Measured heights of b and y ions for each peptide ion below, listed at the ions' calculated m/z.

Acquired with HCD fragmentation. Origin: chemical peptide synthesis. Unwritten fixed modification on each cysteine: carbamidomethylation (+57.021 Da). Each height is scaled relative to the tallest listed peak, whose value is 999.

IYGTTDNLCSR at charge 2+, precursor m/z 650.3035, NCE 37
175.119 : 130 (y1)
262.151 : 80 (y2)
277.155 : 140 (b2)
334.176 : 50 (b3)
422.182 : 190 (y3)
535.266 : 110 (y4)
536.271 : 20 (b5)
649.309 : 529 (y5)
764.336 : 240 (y6)
765.341 : 80 (b7)
865.383 : 310 (y7)
966.431 : 130 (y8)
1023.452 : 999 (y9)
1186.516 : 230 (y10)

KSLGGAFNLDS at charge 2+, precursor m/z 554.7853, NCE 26
106.050 : 150 (y1)
216.134 : 70 (b2)
221.077 : 559 (y2)
329.218 : 130 (b3)
334.161 : 70 (y3)
386.240 : 70 (b4)
388.208 : 290 (b8^2+)
443.261 : 40 (b5)
444.751 : 250 (b9^2+)
448.204 : 40 (y4)
502.264 : 490 (b10^2+)
514.298 : 290 (b6)
595.272 : 30 (y5)
661.367 : 360 (b7)
775.410 : 999 (b8)
780.352 : 40 (y8)
888.494 : 759 (b9)
1003.521 : 230 (b10)

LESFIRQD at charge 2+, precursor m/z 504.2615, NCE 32
243.134 : 230 (b2)
262.103 : 20 (y2)
330.166 : 30 (b3)
418.204 : 120 (y3)
531.289 : 130 (y4)
678.357 : 130 (y5)
765.389 : 999 (y6)
894.432 : 250 (y7)